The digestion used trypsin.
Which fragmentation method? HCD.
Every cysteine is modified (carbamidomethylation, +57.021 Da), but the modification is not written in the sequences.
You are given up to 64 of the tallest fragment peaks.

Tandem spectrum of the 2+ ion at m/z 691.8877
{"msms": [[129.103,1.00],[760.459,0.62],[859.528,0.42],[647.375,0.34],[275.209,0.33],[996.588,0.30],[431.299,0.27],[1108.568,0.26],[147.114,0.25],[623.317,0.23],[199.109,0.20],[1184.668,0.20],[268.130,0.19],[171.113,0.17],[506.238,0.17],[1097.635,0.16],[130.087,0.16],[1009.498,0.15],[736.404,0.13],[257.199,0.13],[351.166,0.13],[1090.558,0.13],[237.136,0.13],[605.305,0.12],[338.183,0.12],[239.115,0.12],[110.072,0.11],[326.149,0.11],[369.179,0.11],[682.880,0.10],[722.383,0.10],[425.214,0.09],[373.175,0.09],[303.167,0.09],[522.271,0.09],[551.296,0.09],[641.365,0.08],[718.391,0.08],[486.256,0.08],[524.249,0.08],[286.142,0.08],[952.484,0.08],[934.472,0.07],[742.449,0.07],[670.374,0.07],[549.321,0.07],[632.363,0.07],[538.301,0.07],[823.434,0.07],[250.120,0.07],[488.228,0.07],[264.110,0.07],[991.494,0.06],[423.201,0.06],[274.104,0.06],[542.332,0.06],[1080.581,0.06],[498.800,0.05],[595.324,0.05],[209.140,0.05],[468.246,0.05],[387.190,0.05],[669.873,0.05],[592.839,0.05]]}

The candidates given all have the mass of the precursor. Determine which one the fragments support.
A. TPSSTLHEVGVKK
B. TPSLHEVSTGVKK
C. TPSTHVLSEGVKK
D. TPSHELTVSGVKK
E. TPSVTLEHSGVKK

C (TPSTHVLSEGVKK). Matched b and y ions stand at 14 for A, 13 for B, 23 for C, 14 for D and 14 for E.

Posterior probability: 0.99
Fragment assignments: 129.103 -> y1-H2O, 760.459 -> y7, 859.528 -> y8, 647.375 -> y6, 275.209 -> y2, 996.588 -> y9, 431.299 -> y4, 1108.568 -> b11, 147.114 -> y1, 623.317 -> b6, 199.109 -> b2, 1184.668 -> y11, 268.130 -> b3-H2O, 171.113 -> a2, 506.238 -> b5-H2O, 1097.635 -> y10, 130.087 -> y1-NH3, 1009.498 -> b10, 736.404 -> b7, 257.199 -> y2-H2O, 1090.558 -> b11-H2O, 237.136 -> HV internal, 605.305 -> b6-H2O, 338.183 -> THV internal, 239.115 -> TH internal, 110.072 -> Imm-H, 326.149 -> STH internal, 369.179 -> b4-H2O, 682.880 -> prec-H2O²⁺, 425.214 -> STHV internal, 373.175 -> SEGV internal, 522.271 -> PSTHV internal, 641.365 -> y12²⁺, 718.391 -> b7-H2O, 524.249 -> b5, 286.142 -> b3, 952.484 -> b9, 934.472 -> b9-H2O, 742.449 -> y7-H2O, 549.321 -> y10²⁺, 632.363 -> y12-H2O²⁺, 823.434 -> b8, 991.494 -> b10-H2O, 423.201 -> PSTH internal, 274.104 -> SEG internal, 542.332 -> y5-H2O, 1080.581 -> a11, 498.800 -> y9²⁺, 595.324 -> a6, 209.140 -> HV-CO internal, 387.190 -> b4, 592.839 -> y11²⁺